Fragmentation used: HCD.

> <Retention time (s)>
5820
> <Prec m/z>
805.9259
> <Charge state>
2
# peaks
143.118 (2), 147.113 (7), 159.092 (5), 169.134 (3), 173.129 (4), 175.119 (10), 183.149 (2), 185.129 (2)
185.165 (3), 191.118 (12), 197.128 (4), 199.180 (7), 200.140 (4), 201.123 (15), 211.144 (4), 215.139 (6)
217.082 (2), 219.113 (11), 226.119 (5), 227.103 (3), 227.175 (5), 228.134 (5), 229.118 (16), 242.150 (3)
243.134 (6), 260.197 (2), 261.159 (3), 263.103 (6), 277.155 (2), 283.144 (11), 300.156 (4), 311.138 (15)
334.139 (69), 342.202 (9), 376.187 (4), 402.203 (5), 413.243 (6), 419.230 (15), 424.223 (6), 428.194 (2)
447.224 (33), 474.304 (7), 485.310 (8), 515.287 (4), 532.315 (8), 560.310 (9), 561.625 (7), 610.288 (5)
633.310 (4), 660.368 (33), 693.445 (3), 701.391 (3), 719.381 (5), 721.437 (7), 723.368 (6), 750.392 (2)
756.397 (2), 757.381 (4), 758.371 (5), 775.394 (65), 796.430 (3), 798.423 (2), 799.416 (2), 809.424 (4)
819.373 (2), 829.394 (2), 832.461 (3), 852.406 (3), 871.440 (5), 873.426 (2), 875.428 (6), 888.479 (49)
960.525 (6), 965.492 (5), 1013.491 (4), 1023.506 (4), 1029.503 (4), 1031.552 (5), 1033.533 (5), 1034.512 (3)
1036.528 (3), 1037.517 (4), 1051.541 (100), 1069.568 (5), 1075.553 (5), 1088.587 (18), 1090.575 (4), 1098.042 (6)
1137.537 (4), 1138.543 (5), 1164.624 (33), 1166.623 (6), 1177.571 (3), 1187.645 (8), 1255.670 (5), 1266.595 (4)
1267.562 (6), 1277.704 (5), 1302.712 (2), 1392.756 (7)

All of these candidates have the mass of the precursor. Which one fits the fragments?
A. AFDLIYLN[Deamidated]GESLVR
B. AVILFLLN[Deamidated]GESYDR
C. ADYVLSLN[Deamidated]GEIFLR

AFDLIYLN[Deamidated]GESLVR, choice A. Count of matched b and y ions: 14 for A, 1 for B and 1 for C.

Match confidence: high, 99%
Identified fragments:
internal SL-CO: 173.129
y1: 175.119
a2: 191.118
internal LI-CO: 199.180
internal SL: 201.123
internal ES: 217.082
b2: 219.113
internal LI: 227.175
internal DL: 229.118
internal FD: 263.103
internal IY: 277.155
b3: 334.139
internal DLI: 342.202
internal FDL: 376.187
a4: 419.230
b4: 447.224
y4: 474.304
a5: 532.315
b5: 560.310
y6: 660.368
b6: 723.368
y7-H2O: 757.381
y7-NH3: 758.371
y7: 775.394
y8: 888.479
y9-H2O: 1033.533
y9-NH3: 1034.512
y9: 1051.541
b10: 1137.537
b10+i: 1138.543
y10: 1164.624
y11: 1277.704